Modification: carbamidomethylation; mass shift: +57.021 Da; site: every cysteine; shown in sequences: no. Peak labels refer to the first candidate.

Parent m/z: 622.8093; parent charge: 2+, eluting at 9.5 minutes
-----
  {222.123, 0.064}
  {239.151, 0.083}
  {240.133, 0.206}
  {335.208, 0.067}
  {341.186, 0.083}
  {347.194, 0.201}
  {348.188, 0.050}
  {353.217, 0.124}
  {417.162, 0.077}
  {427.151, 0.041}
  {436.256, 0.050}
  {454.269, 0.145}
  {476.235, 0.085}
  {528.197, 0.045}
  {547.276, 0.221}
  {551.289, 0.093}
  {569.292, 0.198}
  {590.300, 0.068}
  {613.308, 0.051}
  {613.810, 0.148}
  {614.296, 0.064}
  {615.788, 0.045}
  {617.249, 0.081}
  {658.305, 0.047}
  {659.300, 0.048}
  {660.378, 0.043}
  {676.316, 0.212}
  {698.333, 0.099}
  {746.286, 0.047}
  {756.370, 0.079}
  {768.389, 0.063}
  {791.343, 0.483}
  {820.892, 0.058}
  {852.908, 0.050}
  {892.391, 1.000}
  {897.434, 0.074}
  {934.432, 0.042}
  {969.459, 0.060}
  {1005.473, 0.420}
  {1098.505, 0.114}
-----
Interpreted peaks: 347.194 [y3+ +AEK]; 476.235 [y4+ +E]; 547.276 [y5+ +A]; 676.316 [y6+ +E]; 791.343 [y7+ +D]; 892.391 [y8+ +T]; 1005.473 [y9+ +I]; 240.133 [b2+ +[-17.0265]-QK]; 353.217 [b3+ +I]; 454.269 [b4+ +T]; 569.292 [b5+ +D]; 698.333 [b6+ +E]; 969.459 [b9+ +AEA]; 1098.505 [b10+ +E]; 658.305 [y6-H2O+]; 659.300 [y6-NH3+]; 222.123 [b2-H2O+]; 335.208 [b3-H2O+]; 436.256 [b4-H2O+]; 551.289 [b5-H2O+]; 613.810 [prec-H2O++]; 614.296 [prec-NH3++]; 417.162 [int. TDEA]
Candidates: {"[-17.0265]-QKITDEAEAEK": "99%"}
Mods: cyclisation to pyroglutamate on the N-terminus
Molecular formula: C52H85N13O22
Mass error: +8.7 ppm
Intensity explained: 81%
Backbone bonds with an ion: 9 of 10
Neutral mass: 1243.604 Da
Order not fixed by the main ion series: Q1-K2

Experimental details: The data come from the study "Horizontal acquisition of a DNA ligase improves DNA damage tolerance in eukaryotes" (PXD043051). The sample originates from Adineta vaga. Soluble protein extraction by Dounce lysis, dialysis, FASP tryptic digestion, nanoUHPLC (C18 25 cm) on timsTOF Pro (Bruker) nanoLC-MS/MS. Sample details: material: whole animal soluble protein extract. Digestion protease: trypsin. The measurements were made on timsTOF Pro.